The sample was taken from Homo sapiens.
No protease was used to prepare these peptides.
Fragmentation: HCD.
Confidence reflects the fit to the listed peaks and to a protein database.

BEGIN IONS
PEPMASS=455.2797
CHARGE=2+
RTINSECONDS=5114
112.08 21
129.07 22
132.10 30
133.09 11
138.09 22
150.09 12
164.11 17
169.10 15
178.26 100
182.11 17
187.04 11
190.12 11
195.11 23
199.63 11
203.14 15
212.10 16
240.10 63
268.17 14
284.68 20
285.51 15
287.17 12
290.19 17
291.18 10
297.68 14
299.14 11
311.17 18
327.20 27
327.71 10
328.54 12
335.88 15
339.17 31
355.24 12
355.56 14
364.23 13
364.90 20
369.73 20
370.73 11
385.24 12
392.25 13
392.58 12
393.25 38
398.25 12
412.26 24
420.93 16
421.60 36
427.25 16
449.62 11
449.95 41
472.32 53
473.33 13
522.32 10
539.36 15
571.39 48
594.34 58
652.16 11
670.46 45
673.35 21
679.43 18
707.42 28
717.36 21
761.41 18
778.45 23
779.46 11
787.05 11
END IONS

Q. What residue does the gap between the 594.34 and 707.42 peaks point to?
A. The spacing of 113.08 matches leucine or isoleucine (L/I), whose residue mass is 113.08.

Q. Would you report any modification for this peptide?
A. Yes. Modification(s): cyclisation to pyroglutamate on the N-terminus.

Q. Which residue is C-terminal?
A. L/I, that is, leucine or isoleucine.

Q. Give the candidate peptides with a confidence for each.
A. [Gln->pyro-Glu]-QQVVRIAL 99%

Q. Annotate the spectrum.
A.
ion	m/z
b2	240.10
b5	594.34
y4	472.32
y5	571.39
y6	670.46
b3	339.17
y1	132.10
b6	707.42
int. QVV	327.20
b7	778.45
a3	311.17
a6	679.43
a2	212.10
y2	203.14
b5^2+	297.68
int. VVR	355.24

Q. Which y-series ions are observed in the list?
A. y1, y2, y4, y5 and y6.